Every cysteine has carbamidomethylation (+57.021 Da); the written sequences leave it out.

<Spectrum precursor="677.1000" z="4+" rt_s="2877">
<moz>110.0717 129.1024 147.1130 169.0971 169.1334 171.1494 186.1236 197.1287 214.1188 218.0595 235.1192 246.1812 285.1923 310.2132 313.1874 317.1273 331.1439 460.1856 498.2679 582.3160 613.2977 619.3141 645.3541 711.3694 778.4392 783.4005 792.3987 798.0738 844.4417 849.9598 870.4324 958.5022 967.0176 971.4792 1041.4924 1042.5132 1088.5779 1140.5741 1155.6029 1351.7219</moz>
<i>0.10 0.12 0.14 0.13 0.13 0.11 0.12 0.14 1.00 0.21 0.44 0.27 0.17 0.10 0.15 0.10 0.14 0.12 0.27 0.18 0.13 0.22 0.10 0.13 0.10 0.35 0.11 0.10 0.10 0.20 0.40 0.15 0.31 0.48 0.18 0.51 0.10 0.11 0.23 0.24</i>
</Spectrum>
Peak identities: 147.1130 [y1 +K]; 246.1812 [y2 +V]; 498.2679 [y4 +HD]; 613.2977 [y5 +D]; 783.4005 [y7 +GL]; 870.4324 [y8 +S]; 971.4792 [y9 +T]; 1042.5132 [y10 +A]; 1155.6029 [y11 +L]; 1351.7219 [y13 +PV]; 849.9598 [y16(2+) +PHL]; 967.0176 [y18(2+) +PH]; 958.5022 [y18-17(2+)]; 129.1024 [a2]; 169.1334 [internal PV-28]; 197.1287 [internal PV]; 235.1192 [internal PH]; 310.2132 [internal LPV]; 582.3160 [internal PHPHL]; 110.0717 [immonium H]
Top hit: GVVN(deam)CLEPHPHLPVLATSGLDHDVK
P(correct): 0.85
Other contenders: GVVNCLEPHPHLPVLATSGLDHDVK at M+1 (prob. 0.10)
Precursor mass error: +2.4 ppm; Share of listed intensity explained: 59%; Source protein: DDB1- and CUL4-associated factor 8 (DCAF8, Q5TAQ9); Species: Homo sapiens; Precursor neutral mass: 2704.371 Da; Stretches of unproven order: G1-E7, P8-H9, P10-L12, P13-V14, G19-L20, H22-D23

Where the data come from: The sample material stems from Homo sapiens. The method of fragmentation was HCD.